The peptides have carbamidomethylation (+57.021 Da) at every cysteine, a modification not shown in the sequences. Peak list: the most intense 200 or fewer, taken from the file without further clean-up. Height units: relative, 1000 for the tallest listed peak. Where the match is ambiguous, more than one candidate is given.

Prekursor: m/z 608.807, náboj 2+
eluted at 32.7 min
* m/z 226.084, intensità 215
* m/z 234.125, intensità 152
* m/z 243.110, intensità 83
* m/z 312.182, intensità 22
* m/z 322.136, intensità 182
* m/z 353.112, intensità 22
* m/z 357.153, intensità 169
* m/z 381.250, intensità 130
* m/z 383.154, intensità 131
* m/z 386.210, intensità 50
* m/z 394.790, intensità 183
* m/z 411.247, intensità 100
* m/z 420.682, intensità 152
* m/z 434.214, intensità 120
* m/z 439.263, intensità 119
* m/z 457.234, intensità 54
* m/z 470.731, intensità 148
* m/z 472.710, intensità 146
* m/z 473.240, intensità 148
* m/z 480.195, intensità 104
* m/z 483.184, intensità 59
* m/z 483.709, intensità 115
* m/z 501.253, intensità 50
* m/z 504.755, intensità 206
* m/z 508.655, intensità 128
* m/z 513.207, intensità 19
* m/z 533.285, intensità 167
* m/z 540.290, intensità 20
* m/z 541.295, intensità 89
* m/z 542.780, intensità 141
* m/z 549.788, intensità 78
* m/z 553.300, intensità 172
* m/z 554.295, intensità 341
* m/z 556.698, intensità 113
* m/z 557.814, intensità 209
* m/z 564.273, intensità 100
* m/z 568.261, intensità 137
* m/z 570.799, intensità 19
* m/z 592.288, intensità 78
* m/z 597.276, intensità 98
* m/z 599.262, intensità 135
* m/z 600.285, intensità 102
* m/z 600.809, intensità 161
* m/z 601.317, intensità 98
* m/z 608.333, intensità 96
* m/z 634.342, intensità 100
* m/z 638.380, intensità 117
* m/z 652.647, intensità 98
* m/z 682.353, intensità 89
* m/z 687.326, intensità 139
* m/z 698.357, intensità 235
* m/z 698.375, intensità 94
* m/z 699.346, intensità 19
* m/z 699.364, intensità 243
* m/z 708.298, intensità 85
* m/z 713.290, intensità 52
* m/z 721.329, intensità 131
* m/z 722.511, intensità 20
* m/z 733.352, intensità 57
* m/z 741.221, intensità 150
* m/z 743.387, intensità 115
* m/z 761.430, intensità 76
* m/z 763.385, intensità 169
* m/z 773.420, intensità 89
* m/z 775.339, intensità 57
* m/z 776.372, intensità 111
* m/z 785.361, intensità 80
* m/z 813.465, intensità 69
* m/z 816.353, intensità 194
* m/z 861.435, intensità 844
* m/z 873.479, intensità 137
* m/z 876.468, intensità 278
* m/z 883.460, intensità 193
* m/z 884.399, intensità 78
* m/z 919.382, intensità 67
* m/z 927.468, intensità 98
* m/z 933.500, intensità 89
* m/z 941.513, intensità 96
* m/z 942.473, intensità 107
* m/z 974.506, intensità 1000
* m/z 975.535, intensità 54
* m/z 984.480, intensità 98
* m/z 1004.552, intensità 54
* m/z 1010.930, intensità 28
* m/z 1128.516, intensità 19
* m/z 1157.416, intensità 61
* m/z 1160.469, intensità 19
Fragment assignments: 312.182: y2 +HR, 411.247: y3 +V, 540.290: y4 +E, 698.357: y6 +GT, 861.435: y7 +Y, 974.506: y8 +I, 243.110: b2 +NQ, 542.780: y9-H2O++, 226.084: b2-NH3, 501.253: b4-H2O, 600.285: prec-NH3++
Ranked matches:
- NQIYGTEVHR [0.99]
Calculated monoisotopic mass: 1215.5996 Da
Explained intensity: 25%
Bonds covered: 6 of 9
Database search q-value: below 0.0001
Measured neutral mass: 1215.599 Da
Residues the ladder does not order: N1-Q2, G5-T6, H9-R10

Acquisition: The sample originates from Schizosaccharomyces pombe 927. Sample conditions: material: mitochondria; extract: anti-cMyc immunoprecipitate. The protein sample was treated with trypsin for digestion. The mass spectrometer used for acquisition was timsTOF Pro.